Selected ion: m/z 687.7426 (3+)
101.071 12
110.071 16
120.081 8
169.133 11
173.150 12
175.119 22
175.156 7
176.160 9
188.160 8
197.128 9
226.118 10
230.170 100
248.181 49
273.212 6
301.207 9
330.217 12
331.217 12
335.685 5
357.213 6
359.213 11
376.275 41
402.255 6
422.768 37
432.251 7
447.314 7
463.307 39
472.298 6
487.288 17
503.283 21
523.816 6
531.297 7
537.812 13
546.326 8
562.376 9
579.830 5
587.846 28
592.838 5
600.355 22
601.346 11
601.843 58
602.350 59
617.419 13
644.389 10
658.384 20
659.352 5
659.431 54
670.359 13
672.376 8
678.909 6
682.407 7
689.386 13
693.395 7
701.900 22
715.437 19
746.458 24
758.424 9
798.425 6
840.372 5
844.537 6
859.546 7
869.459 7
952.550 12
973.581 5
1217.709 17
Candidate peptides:
1) (tmt)-AK(tmt)ADETQLSPVSK(tmt) | high, 99%
PTMs: a TMT 6/10/11-plex tag on the N-terminus, a TMT 6/10/11-plex tag on K2 and a TMT 6/10/11-plex tag on K13 | Formula: C82[13C]12H160N19[15N]3O28 | Precursor mass error: -1.3 ppm | Bonds covered: 10 of 12 | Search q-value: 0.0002 | Protein match: Plectin b (plecb, A0A669E617) | Taxon: Oreochromis niloticus
Identified fragments: 376.275 [y1], 463.307 [y2], 562.376 [y3], 659.431 [y4], 330.217 [y4^2], 746.458 [y5], 859.546 [y6], 301.207 [b1], 844.537 [b4], 422.768 [b4^2], 973.581 [b5], 487.288 [b5^2], 537.812 [b6^2], 601.843 [b7^2], 658.384 [b8^2], 701.900 [b9^2], 592.838 [b7-H2O^2], 693.395 [b9-NH3^2], 273.212 [a1], 169.133 [internal PV-CO], 197.128 [internal PV], 101.071 [imm Q], 230.170 [tag ion], 602.350 [b7^2 M+1]

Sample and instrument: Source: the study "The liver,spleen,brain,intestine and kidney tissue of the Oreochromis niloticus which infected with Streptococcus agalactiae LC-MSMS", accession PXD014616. Sampled organism(s): Oreochromis niloticus niloticus. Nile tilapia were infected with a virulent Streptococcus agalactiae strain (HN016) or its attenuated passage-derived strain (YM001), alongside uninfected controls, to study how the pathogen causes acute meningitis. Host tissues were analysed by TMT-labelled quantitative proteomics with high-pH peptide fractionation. Sample conditions: fraction: 10. Peptides were generated by digestion with trypsin. Precursors were fragmented using HCD; instrument: Q Exactive.